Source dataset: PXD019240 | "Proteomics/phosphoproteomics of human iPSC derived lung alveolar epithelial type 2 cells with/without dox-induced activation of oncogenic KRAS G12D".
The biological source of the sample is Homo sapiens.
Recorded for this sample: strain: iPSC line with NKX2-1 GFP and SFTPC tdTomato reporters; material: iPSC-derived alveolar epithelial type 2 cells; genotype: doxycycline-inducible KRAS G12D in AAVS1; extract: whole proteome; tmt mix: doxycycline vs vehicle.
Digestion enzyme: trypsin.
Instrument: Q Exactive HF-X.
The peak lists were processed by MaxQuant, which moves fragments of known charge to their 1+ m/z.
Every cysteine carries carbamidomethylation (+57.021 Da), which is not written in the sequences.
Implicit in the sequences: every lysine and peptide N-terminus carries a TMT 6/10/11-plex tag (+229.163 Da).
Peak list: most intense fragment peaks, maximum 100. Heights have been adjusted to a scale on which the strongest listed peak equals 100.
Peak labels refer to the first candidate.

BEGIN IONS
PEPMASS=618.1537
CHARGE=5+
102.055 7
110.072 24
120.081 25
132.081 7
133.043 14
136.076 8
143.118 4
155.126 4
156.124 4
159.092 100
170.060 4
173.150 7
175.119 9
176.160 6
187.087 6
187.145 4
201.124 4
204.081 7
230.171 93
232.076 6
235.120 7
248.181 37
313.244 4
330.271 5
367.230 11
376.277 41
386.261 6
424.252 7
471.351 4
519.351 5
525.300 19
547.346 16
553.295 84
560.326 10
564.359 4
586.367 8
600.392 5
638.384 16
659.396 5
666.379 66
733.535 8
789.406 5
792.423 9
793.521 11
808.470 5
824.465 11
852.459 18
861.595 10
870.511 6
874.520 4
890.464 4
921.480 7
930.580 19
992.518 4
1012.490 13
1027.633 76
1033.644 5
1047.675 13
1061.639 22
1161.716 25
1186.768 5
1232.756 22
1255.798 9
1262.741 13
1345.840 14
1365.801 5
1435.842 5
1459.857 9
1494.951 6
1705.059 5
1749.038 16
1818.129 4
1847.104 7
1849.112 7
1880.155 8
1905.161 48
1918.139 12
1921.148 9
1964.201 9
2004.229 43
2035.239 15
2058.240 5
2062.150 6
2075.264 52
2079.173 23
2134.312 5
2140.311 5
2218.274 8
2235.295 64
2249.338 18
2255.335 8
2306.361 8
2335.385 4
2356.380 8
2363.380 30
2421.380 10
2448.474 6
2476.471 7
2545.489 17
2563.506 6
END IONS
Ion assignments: 376.28 y1+ +K, 733.54 y2+ +K, 861.60 y3+ +Q, 1047.68 y4+ +W, 1161.72 y5+ +N, 1232.76 y6+ +A, 1345.84 y7+ +I, 1818.13 y9+ +KD, 1905.16 y10+ +S, 2004.23 y11+ +V, 2075.26 y12+ +A, 2235.30 y13+ +C, 2421.38 y14+ +W, 367.23 b1+ +H, 424.25 b2+ +G, 553.30 b3+ +E, 666.38 b4+ +L, 852.46 b5+ +W, 1012.49 b6+ +C, 2058.24 y12-NH3+, 2218.27 y13-NH3+, 525.30 a3+, 638.38 a4+, 824.47 a5+, 204.08 CA-CO internal, 232.08 CA internal, 560.33 SKD internal, 659.40 VSKD internal, 102.06 imm. E, 110.07 imm. H, 133.04 imm. C(cam), 159.09 imm. W, 230.17 intact tag
Peptide matches:
1. HGELWCAVSKDIANWQKK, probability 99%
PTMs: only the fixed ones | Formula: C129[13C]16H228N32[15N]4O35S | Monoisotopic mass: 3085.7307 Da | Share of listed intensity explained: 57% | Cleavages seen: 16 of 17 | Protein: Pre-mRNA-processing factor 6 (PRPF6, O94906) | Protein positions: 908-925 | Order taken from the database: K10-D11